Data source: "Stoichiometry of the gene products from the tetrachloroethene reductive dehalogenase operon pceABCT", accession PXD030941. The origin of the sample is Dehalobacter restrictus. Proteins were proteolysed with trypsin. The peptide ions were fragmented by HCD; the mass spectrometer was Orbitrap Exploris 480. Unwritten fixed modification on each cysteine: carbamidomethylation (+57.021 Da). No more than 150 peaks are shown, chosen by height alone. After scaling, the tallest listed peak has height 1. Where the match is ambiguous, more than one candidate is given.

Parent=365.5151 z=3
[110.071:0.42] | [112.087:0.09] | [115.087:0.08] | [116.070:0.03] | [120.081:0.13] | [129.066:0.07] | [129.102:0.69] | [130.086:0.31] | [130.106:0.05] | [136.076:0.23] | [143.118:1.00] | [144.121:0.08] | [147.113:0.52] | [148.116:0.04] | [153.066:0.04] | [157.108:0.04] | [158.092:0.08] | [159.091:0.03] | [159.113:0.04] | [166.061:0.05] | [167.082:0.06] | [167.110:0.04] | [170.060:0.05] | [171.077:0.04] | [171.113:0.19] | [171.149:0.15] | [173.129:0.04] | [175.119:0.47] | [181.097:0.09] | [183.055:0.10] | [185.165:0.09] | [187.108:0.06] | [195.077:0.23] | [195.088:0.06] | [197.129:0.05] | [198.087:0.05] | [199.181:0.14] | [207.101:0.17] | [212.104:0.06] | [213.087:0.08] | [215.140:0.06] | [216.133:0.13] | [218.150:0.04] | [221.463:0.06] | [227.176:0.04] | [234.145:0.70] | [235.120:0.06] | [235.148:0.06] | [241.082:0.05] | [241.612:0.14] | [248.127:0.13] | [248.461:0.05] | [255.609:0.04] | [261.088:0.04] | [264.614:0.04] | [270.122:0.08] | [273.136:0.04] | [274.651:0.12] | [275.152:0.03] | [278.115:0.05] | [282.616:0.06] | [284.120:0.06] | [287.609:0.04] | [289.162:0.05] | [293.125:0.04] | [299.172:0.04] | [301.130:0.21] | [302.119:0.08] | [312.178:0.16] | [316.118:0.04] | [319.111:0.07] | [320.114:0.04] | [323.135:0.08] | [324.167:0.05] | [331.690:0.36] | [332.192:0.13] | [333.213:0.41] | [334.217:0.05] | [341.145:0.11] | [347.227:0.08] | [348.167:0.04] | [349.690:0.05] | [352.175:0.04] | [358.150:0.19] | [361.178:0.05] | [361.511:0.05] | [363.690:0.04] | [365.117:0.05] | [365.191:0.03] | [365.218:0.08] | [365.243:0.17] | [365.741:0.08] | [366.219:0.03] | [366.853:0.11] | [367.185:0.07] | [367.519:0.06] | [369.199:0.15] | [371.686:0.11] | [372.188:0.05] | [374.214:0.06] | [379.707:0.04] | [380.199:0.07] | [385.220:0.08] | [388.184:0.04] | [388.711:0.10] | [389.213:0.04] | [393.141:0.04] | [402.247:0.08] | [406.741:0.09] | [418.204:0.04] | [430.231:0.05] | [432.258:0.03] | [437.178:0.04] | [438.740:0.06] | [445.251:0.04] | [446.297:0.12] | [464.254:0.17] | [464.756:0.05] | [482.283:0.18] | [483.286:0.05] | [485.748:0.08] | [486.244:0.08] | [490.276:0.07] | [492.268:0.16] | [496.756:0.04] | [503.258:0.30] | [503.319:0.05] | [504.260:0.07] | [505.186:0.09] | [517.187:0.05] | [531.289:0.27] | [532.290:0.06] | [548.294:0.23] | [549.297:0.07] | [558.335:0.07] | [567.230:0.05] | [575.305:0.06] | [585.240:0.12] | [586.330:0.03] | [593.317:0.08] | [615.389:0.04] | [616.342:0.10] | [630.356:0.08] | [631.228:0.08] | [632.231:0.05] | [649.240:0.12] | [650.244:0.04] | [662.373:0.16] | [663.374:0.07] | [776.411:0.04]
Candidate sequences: {"YHGM[+15.9949]SGIVSK": 0.99}
Modifications: oxidation on M4
Precursor error: +0.8 ppm
Share of listed intensity explained: 31%
Bond coverage: 8 of 9
Source protein: tryptophan synthase (GQ588_08295, A0A857DH23)
Residues: 343-352
Neutral mass: 1093.523 Da
Order not fixed by the main ion series: Y1-H2
Annotation: y1 +K 147.113, y2 +S 234.145, y3 +V 333.213, y3(2+) 167.110, y4 +I 446.297, y5 +G 503.319, y7(2+) +M[+15.9949]S 369.199, b2 +YH 301.130, b3 +G 358.150, b4 +M[+15.9949] 505.186, b6 +SG 649.240, y1-18 129.102, y1-17 130.086, y2-18 216.133, y4-17(2+) 215.140, b5-18(2+) 287.609, b6-64 585.240, b6-18 631.228, b6-18(2+) 316.118, a2 273.136, H immonium 110.071, Y immonium 136.076, y1-18+i 130.106, y1+i 148.116, y2+i 235.148, y3+i 334.217, b6-18+i 632.231, b6+i 650.244